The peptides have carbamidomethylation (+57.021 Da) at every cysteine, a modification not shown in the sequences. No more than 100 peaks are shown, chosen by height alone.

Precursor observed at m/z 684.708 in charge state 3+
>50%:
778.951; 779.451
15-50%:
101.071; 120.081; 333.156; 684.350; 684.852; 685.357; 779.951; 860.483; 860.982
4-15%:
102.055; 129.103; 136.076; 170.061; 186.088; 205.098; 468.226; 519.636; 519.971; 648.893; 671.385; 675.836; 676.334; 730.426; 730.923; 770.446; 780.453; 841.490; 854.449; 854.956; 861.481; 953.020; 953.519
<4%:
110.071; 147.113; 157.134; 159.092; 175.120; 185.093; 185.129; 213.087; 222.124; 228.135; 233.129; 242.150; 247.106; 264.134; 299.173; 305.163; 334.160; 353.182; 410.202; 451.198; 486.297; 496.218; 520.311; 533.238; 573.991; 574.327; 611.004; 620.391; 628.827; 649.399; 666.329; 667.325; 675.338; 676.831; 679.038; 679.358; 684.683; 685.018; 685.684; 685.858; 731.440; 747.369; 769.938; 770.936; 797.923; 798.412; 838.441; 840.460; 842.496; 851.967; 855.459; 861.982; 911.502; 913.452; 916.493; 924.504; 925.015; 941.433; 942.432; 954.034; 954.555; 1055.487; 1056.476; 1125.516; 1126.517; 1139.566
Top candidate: FGQYPYGGLILNRPTLSR (fairly confident); FGQYPYGGLILNRPTISR (doubtful)
Mass alone cannot separate the I and L versions.
PTMs: none
Elemental formula: C95H146N26O25
Calculated monoisotopic mass: 2051.0952 Da
Bonds covered: 8 of 17
Identified fragments under the best match:
y14 2+: 778.951
y14 2+ isotope: 779.451
y14 2+ 2nd isotope: 779.951
b3: 333.156
y15 2+: 860.483
y15 2+ isotope: 860.982
imm Q: 101.071
imm F: 120.081
y15 2+ 2nd isotope: 861.481
y13 2+: 730.426
y12 2+: 648.893
y17 2+ isotope: 953.519
y14 2+ 3rd isotope: 780.453
y13 2+ isotope: 730.923
y14-NH3 2+: 770.446
imm Y: 136.076
int. GQ: 186.088
y17 2+: 953.020
b2: 205.098
a4: 468.226
y12 2+ isotope: 649.399
b4: 496.218
y1: 175.120
b3 isotope: 334.160
a3: 305.163
int. LN: 228.135
y15 2+ 3rd isotope: 861.982
y15 3+ isotope: 574.327
y16 2+: 924.504
y15 3+: 573.991
y14-H2O 2+: 769.938
y11 2+: 620.391
precursor-NH3 3+: 679.038
y15-NH3 2+: 851.967

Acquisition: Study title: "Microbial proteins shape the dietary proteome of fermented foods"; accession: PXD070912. Sample conditions: material: tempeh; extract: SDS lysate, S-Trap tryptic peptides. Proteolysis: trypsin. Mass spectrometer Orbitrap Exploris 480, fragmentation HCD.